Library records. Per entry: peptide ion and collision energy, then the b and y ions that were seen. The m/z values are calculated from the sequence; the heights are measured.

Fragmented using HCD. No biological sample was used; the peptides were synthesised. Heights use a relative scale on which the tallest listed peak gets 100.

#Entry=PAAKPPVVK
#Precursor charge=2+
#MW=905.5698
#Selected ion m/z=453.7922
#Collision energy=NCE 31
|M/Z|RelativeIntensity|ion|
|:-:|:-:|:-:|
|147.113|53|y1|
|169.097|39|b2|
|240.134|32|b3|
|246.181|21|y2|
|281.671|4|b6(2+)|
|331.205|24|b7(2+)|
|368.229|19|b4|
|405.266|12|y8(2+)|
|539.355|100|y5|
|661.403|34|b7|
|667.450|5|y6|
|738.487|35|y7|
|760.472|7|b8|
|809.524|38|y8|

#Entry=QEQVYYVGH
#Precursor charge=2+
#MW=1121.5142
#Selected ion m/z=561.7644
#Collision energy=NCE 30
|M/Z|RelativeIntensity|ion|
|:-:|:-:|:-:|
|156.077|73|y1|
|213.098|100|y2|
|258.108|28|b2|
|312.167|55|y3|
|319.650|3|y5(2+)|
|386.167|15|b3|
|433.214|2|y7(2+)|
|475.230|60|y4|
|485.235|4|b4|
|638.293|87|y5|
|737.362|30|y6|
|865.420|16|y7|
|994.463|4|y8|

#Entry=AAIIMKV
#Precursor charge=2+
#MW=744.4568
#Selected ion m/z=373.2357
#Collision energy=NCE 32
|M/Z|RelativeIntensity|ion|
|:-:|:-:|:-:|
|118.086|4|y1|
|143.081|30|b2|
|245.657|1|y4(2+)|
|246.181|100|y2|
|256.166|16|b3|
|302.199|4|y5(2+)|
|369.250|2|b4|
|377.222|68|y3|
|490.306|55|y4|
|500.290|1|b5|
|603.390|20|y5|
|674.427|5|y6|

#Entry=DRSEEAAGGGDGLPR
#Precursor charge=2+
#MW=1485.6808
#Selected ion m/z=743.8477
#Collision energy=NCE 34
|M/Z|RelativeIntensity|ion|
|:-:|:-:|:-:|
|175.119|11|y1|
|272.135|9|b2|
|272.172|18|y2|
|359.167|2|b3|
|442.277|99|y4|
|488.210|10|b4|
|614.326|2|y6|
|617.253|13|b5|
|671.347|5|y7|
|686.334|100|y14(2+)|
|688.290|1|b6|
|728.369|19|y8|
|759.327|6|b7|
|799.406|16|y9|
|816.348|3|b8|
|870.443|23|y10|
|873.370|1|b9|
|930.391|11|b10|
|999.485|14|y11|
|1045.418|63|b11|
|1102.440|16|b12|
|1128.528|5|y12|
|1215.560|31|y13|
|1312.576|2|b14|

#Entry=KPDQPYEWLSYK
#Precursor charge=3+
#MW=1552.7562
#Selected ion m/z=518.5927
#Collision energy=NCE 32
|M/Z|RelativeIntensity|ion|
|:-:|:-:|:-:|
|147.113|18|y1|
|226.155|6|b2|
|235.124|3|b4(2+)|
|255.650|1|y4(2+)|
|283.650|6|b5(2+)|
|310.176|23|y2|
|341.182|5|b3|
|348.689|3|y5(2+)|
|365.182|2|b6(2+)|
|397.208|63|y3|
|429.703|1|b7(2+)|
|469.241|100|b4|
|510.292|47|y4|
|543.269|4|y8(2+)|
|566.293|32|b5|
|696.372|54|y5|
|713.338|2|y11(2+)|
|729.357|19|b6|
|825.414|48|y6|
|858.399|23|b7|
|988.477|6|y7|
|1044.479|5|b8|

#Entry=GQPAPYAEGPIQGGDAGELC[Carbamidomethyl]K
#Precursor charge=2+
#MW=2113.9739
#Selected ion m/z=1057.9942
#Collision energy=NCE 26
|M/Z|RelativeIntensity|ion|
|:-:|:-:|:-:|
|147.113|1|y1|
|186.087|13|b2|
|283.140|7|b3|
|307.143|5|y2|
|354.177|11|b4|
|420.228|4|y3|
|606.292|3|y5|
|614.293|2|b6|
|677.329|7|y6|
|685.330|4|b7|
|751.351|1|y15(2+)|
|814.373|6|b8|
|849.377|2|y8|
|871.394|2|b9|
|881.409|69|y17(2+)|
|906.399|10|y9|
|916.928|3|y18(2+)|
|965.454|100|y19(2+)|
|1034.457|5|y10|
|1081.531|2|b11|
|1209.590|2|b12|
|1244.594|10|y12|
|1301.615|22|y13|
|1430.658|9|y14|
|1501.695|7|y15|
|1664.758|2|y16|
|1761.811|22|y17|
|1929.901|2|y19|

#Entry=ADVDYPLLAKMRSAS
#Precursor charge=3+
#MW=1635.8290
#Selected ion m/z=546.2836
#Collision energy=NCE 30
|M/Z|RelativeIntensity|ion|
|:-:|:-:|:-:|
|106.050|3|y1|
|187.071|32|b2|
|286.140|5|b3|
|375.700|1|y7(2+)|
|401.167|4|b4|
|420.220|4|y4|
|432.242|5|y8(2+)|
|488.784|4|y9(2+)|
|537.310|100|y10(2+)|
|551.261|10|y5|
|618.842|68|y11(2+)|
|676.356|80|y12(2+)|
|679.356|12|y6|
|725.890|42|y13(2+)|
|750.393|22|y7|
|783.403|15|y14(2+)|
|863.477|14|y8|
|976.561|6|y9|
|1073.614|15|y10|

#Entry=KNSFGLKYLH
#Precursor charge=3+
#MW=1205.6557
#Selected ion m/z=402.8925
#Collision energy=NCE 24
|M/Z|RelativeIntensity|ion|
|:-:|:-:|:-:|
|156.077|100|y1|
|216.616|1|y3(2+)|
|269.161|4|y2|
|280.663|5|y4(2+)|
|330.177|1|b3|
|337.205|2|y5(2+)|
|365.716|3|y6(2+)|
|388.227|2|b7(2+)|
|432.224|14|y3|
|439.250|7|y7(2+)|
|469.758|2|b8(2+)|
|482.766|15|y8(2+)|
|534.267|6|b5|
|539.788|60|y9(2+)|
|560.319|10|y4|
|647.351|5|b6|
|673.403|1|y5|
|730.425|5|y6|
|877.493|2|y7|

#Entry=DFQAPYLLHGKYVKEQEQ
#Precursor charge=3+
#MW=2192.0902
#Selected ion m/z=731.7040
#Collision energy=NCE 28
|M/Z|RelativeIntensity|ion|
|:-:|:-:|:-:|
|147.076|24|y1|
|263.103|29|b2|
|391.161|36|b3|
|404.178|4|y3|
|462.198|15|b4|
|533.220|1|y4|
|623.315|7|y10(2+)|
|661.315|8|y5|
|679.857|4|y11(2+)|
|717.364|2|b12(2+)|
|736.399|6|y12(2+)|
|760.384|4|y6|
|817.930|5|y13(2+)|
|866.457|100|y14(2+)|
|901.975|58|y15(2+)|
|923.447|5|y7|
|948.483|3|b8|
|966.005|16|y16(2+)|
|1024.018|2|b17(2+)|
|1108.563|8|y9|
|1245.622|6|y10|